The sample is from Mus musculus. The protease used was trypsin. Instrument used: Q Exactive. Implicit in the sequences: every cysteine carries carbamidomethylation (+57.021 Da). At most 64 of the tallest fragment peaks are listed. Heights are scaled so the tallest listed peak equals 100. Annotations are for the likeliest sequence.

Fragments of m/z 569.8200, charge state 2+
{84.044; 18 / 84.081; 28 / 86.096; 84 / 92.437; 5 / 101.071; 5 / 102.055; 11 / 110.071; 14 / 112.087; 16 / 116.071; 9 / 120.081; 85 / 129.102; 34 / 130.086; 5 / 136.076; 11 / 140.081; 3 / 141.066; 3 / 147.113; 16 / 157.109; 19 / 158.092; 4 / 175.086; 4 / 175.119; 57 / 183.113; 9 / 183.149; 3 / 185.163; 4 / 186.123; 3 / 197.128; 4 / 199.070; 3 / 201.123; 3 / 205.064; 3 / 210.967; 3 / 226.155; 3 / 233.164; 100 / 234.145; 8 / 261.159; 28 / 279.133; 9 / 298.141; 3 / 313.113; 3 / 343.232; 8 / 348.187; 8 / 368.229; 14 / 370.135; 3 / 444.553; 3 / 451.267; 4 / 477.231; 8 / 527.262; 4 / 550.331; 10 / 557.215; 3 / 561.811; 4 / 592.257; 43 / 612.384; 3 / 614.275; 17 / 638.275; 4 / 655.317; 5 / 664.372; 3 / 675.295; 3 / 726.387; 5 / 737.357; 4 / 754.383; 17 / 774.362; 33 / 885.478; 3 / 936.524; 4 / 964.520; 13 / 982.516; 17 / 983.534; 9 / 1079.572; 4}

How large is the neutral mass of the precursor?
1137.625 Da. Working: subtract the proton mass 1.00728 from the m/z, then multiply by 2.

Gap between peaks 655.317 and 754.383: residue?
For a gap of 99.066, the match is valine (V), with residue mass 99.068.

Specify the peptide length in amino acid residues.
Residue count: 10.

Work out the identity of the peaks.
y1+ +R	175.119
y5+	612.384
y8+ +SGE	885.478
b5+	527.262
b6+ +Q	655.317
b7+ +V	754.383
b9+ +PI	964.520
y1-H2O+	157.109
y1-NH3+	158.092
y3-NH3+	368.229
b7-NH3+	737.357
a7+	726.387
a9+	936.524
immonium E-H2O	84.044
immonium L/I	86.096
immonium Q	101.071
immonium E	102.055
immonium R-NH3	112.087

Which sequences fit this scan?
RPSGEQVPIR
Confidence: near certain

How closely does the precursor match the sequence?
The expected m/z is 569.8200, making the error 0.0 ppm.

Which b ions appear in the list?
b5, b6, b7 and b9.

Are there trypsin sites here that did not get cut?
Zero missed sites.

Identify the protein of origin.
Glutamyl aminopeptidase (Enpep, P16406), residues 141 to 150.